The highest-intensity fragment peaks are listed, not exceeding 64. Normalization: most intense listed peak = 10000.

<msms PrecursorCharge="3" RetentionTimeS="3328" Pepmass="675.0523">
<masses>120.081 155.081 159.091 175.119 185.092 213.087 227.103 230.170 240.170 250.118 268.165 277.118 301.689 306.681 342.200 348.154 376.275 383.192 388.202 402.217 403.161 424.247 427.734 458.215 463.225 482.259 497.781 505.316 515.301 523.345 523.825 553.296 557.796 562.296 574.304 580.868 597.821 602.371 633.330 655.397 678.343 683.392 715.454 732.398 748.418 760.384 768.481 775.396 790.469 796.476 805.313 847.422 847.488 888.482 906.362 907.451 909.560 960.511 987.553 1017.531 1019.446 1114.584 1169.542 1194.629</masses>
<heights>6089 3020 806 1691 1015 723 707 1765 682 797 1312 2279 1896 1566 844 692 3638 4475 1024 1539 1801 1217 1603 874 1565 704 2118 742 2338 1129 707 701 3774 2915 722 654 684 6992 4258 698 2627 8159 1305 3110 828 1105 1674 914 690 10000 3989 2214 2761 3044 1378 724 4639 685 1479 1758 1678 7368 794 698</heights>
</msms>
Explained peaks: 155.08 (int PG); 175.12 (y1); 230.17 (intact tag); 268.17 (int LPG); 383.19 (int PGLD); 402.22 (b2); 463.23 (y4); 482.26 (int PGLDV); 515.30 (b3); 553.30 (int PGLDVA); 557.80 (y11^2); 562.30 (y5); 633.33 (y6); 655.40 (a5); 683.39 (b5); 732.40 (y7); 768.48 (a6); 796.48 (b6); 847.42 (y8); 909.56 (b7); 960.51 (y9); 1017.53 (y10); 1114.58 (y11)
Top hit: [TMT6plex]-GDLPALLPGLDVAVNSSR, 99%
Theoretical neutral mass: 2022.1312 Da; Bond coverage: 13 of 17; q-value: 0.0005; Neutral mass: 2022.135 Da
Apparently also in the isolation window: [TMT6plex]-ADTGWFFDPSM[Oxidation]FK[TMT6plex], charge 3, m/z 675.01; its peaks: 376.28 (y1); 523.35 (y2); 574.30 (b4); 760.38 (b5); 907.45 (b6); 1169.54 (b8)

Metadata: The sample is from Oceanidesulfovibrio marinus. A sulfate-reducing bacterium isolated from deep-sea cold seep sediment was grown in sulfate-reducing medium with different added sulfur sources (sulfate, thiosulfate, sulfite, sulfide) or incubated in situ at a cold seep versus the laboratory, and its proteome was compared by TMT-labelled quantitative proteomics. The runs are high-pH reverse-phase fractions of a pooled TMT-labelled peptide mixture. Experimental condition: run type: fraction series; strain: CS1; material: cells. The digestion used trypsin. MS/MS on Q Exactive Plus, fragmentation by HCD.